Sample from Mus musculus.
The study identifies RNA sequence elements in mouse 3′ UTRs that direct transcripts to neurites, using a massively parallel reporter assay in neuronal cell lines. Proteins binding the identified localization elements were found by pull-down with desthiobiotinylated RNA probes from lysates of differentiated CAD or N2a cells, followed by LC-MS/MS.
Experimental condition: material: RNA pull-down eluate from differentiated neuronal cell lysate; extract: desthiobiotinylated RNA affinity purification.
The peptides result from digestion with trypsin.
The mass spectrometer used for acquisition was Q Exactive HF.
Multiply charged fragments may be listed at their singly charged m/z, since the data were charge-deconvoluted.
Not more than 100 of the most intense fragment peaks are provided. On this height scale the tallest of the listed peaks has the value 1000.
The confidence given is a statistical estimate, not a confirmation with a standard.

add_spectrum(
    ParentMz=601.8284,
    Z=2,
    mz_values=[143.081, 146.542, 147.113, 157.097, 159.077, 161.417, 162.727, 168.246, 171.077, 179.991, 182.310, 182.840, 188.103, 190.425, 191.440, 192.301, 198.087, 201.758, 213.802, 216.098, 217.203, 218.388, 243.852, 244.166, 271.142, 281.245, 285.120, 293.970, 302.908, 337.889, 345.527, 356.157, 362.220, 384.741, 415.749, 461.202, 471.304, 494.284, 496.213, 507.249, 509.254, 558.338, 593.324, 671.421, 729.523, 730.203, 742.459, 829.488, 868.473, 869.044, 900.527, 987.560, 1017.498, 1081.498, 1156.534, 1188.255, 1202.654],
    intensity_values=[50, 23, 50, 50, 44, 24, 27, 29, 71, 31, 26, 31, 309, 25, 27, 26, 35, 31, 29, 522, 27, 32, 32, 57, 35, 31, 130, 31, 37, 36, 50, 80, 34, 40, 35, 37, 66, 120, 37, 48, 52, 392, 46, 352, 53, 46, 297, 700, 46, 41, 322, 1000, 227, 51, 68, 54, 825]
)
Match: NTSASALSARPK [almost certain]
Monoisotopic mass: 1201.6415 Da
Mass error: +0.6 ppm
Explained intensity: 76%
Backbone bonds with an ion: 9 of 11
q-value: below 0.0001
Protein match: Probable ATP-dependent RNA helicase DDX20 (Ddx20, Q9JJY4)
Position in protein: 499-510
Protein's organism: Mus musculus
Precursor neutral mass: 1201.642 Da
Peak assignments: y1 (147.113), int(SA) (159.077), a2 (188.103), b2-18 (198.087), b2 (216.098), y2 (244.166), b3-18 (285.120), b4-18 (356.157), b5 (461.202), y4 (471.304), y10^2+ (494.284), y5 (558.338), y6 (671.421), y7 (742.459), y8 (829.488), y9 (900.527), y10 (987.560), precursor (1202.654)